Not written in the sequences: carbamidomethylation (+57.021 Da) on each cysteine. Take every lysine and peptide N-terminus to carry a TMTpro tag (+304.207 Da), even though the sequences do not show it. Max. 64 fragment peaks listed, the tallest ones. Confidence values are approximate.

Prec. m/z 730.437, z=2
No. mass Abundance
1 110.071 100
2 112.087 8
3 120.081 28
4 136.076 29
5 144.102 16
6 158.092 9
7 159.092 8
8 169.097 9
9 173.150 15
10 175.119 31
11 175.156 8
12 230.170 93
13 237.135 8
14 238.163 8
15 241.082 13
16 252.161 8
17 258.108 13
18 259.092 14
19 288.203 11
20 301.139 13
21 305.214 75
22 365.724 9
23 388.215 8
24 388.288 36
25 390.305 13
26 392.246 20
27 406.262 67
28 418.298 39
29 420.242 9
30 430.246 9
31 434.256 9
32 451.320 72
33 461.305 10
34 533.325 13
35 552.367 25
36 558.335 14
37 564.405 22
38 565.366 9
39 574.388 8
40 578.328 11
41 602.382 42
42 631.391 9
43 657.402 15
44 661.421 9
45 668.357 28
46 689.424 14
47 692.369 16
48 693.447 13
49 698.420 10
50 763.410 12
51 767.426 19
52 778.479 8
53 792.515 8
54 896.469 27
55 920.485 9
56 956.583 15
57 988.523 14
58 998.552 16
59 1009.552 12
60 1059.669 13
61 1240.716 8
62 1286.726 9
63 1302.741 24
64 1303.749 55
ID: SFEVELK
Match confidence: highly likely
Elemental formula: C55[13C]14H112N10[15N]4O19
Calculated mass: 1458.8579 Da
Bond coverage: 5 of 6
Neutral mass: 1458.859 Da
Matched peaks: 120.08 = imm. F, 305.21 = whole tag, 392.25 = b1+, 451.32 = y1+, 564.41 = y2+, 668.36 = b3+, 693.45 = y3+, 767.43 = b4+, 792.52 = y4+, 896.47 = b5+, 1009.55 = b6+
Probably co-isolated: ICNAVSPDKDVDGFHVINVGR [z=4] - 175.12 = y1+, 558.34 = y5+, 578.33 = b2+, 657.40 = y6+, 692.37 = b3+, 763.41 = b4+, 998.55 = y9+

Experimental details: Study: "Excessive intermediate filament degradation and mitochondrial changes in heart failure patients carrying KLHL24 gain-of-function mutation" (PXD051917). The sample analysed here came from Homo sapiens. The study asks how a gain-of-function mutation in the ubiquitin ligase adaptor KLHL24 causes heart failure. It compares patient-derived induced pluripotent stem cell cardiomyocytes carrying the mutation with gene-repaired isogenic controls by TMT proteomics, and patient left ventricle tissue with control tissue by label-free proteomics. Enzyme used for proteolysis: trypsin. The spectra come from Orbitrap Exploris 480, and fragmentation was by HCD.